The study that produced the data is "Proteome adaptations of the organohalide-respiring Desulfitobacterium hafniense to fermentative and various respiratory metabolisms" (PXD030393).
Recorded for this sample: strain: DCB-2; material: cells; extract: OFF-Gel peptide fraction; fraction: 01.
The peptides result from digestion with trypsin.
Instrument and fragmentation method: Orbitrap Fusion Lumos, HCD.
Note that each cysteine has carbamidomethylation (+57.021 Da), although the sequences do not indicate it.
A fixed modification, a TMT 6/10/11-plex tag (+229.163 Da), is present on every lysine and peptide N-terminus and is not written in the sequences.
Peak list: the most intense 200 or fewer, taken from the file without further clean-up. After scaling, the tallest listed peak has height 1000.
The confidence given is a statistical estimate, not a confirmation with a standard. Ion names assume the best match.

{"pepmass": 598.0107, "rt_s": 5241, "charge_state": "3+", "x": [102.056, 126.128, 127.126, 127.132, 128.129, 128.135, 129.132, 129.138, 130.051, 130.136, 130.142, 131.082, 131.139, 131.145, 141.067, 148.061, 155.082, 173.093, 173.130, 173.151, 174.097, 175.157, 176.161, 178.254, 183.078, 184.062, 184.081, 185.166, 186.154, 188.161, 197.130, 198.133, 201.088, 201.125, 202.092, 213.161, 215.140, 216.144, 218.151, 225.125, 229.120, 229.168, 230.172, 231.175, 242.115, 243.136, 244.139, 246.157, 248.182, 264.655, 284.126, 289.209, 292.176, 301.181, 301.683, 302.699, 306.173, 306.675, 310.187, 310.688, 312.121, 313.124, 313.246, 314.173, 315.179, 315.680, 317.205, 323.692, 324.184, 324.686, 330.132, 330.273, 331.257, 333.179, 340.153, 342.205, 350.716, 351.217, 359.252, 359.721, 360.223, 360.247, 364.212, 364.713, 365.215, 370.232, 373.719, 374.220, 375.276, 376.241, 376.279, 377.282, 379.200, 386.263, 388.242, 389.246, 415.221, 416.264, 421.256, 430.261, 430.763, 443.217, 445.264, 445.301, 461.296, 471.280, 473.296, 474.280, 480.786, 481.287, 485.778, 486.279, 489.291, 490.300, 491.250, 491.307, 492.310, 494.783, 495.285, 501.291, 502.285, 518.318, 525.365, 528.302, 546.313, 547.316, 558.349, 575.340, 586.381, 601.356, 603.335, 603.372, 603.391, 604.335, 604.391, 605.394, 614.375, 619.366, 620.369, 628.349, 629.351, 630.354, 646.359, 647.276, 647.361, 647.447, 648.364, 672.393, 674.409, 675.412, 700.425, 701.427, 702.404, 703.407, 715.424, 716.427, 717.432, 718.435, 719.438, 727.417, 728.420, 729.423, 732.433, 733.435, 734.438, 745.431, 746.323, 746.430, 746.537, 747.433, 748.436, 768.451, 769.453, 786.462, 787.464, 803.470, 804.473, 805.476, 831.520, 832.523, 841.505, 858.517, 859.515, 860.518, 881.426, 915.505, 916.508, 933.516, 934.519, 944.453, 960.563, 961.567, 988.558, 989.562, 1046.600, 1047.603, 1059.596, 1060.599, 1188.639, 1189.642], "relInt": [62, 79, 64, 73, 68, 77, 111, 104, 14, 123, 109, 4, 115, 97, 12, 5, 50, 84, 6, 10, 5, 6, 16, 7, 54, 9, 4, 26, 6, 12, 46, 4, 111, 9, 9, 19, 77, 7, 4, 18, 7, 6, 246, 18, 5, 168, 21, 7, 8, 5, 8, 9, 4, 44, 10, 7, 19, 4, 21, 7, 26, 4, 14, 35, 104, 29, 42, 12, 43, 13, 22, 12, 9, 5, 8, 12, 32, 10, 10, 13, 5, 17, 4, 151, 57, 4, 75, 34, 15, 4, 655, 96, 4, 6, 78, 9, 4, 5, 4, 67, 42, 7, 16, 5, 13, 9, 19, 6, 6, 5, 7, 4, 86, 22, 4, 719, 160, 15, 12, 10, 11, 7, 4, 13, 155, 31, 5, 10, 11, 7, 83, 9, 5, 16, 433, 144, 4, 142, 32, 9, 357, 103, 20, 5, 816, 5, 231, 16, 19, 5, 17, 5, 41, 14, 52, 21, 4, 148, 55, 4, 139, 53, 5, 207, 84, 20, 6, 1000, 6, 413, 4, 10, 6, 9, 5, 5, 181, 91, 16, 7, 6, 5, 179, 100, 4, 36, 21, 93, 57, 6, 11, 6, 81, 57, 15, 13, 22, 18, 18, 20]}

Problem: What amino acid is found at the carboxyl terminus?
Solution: Lysine, K.

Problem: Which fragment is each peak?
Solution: 376.279 [y(1)]; 491.307 [y(2)]; 246.157 [y(2) 2+]; 604.391 [y(3)]; 302.699 [y(3) 2+]; 733.435 [y(4)]; 804.473 [y(5)]; 933.516 [y(6)]; 1046.600 [y(7)]; 317.205 [b(1)]; 388.242 [b(2)]; 489.291 [b(3)]; 546.313 [b(4)]; 647.361 [b(5)]; 746.430 [b(6)]; 859.515 [b(7)]; 988.558 [b(8)]; 1059.596 [b(9)]; 1188.639 [b(10)]; 359.252 [y(1)-NH3]; 473.296 [y(2)-H2O]; 474.280 [y(2)-NH3]; 586.381 [y(3)-H2O]; 715.424 [y(4)-H2O]; 786.462 [y(5)-H2O]; 915.505 [y(6)-H2O]; 370.232 [b(2)-H2O]; 471.280 [b(3)-H2O]; 528.302 [b(4)-H2O]; 629.351 [b(5)-H2O]; 728.420 [b(6)-H2O]; 841.505 [b(7)-H2O]; 289.209 [a(1)]; 360.247 [a(2)]; 461.296 [a(3)]; 518.318 [a(4)]; 619.366 [a(5)]; 718.435 [a(6)]; 831.520 [a(7)]; 960.563 [a(8)]; 155.082 [AT-H2O internal]; 173.093 [AT internal]; 173.130 [TV-CO internal]; 183.078 [EA-H2O internal]; 185.166 [VI-CO internal]; 201.088 [EA internal]; 201.125 [TV internal]; 213.161 [VI internal]; 215.140 [IE-CO internal]; 225.125 [IE-H2O internal]; 229.120 [LD internal]; 243.136 [IE internal]; 312.121 [EAE-H2O internal]; 314.173 [IEA internal]; 330.132 [EAE internal]; 342.205 [VIE internal]; 443.217 [IEAE internal]; 102.056 [immonium E]; 230.172 [tag ion]; 126.128 [reporter]; 127.126 [reporter]; 127.132 [reporter]; 128.129 [reporter]; 128.135 [reporter]; 129.132 [reporter]; 129.138 [reporter]; 130.136 [reporter]; 130.142 [reporter]; 131.139 [reporter]; 131.145 [reporter]; 174.097 [AT internal M+1]; 184.081 [EA-H2O internal M+1]; 202.092 [EA internal M+1]; 216.144 [IE-CO internal M+1]; 231.175 [tag ion M+1]; 244.139 [IE internal M+1]; 313.124 [EAE-H2O internal M+1]; 377.282 [y(1) M+1]; 389.246 [b(2) M+1]; 492.310 [y(2) M+1]; 547.316 [b(4) M+1]; 605.394 [y(3) M+1]; 620.369 [a(5) M+1]; 630.354 [b(5)-H2O M+1]; 648.364 [b(5) M+1]; 716.427 [y(4)-H2O M+1]; 717.432 [y(4)-H2O M+2]; 719.438 [a(6) M+1]; 729.423 [b(6)-H2O M+1]; 734.438 [y(4) M+1]; 747.433 [b(6) M+1]; 748.436 [b(6) M+2]; 787.464 [y(5)-H2O M+1]; 805.476 [y(5) M+1]; 832.523 [a(7) M+1]; 860.518 [b(7) M+1]; 916.508 [y(6)-H2O M+1]; 934.519 [y(6) M+1]; 961.567 [a(8) M+1]; 989.562 [b(8) M+1]; 1047.603 [y(7) M+1]; 1060.599 [b(9) M+1]; 1189.642 [b(10) M+1]

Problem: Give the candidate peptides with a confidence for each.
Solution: SATGTVIEAELDK (confidence 99%)

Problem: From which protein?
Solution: Translation initiation factor IF-2 (infB, Q24UI6), residues 646 to 658.

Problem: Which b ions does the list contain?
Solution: b1, b2, b3, b4, b5, b6, b7, b8, b9 and b10.

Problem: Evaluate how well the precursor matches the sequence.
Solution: +4.0 ppm, based on a calculated m/z of 598.0083.

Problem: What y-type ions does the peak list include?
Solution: y1, y2, y3, y4, y5, y6 and y7.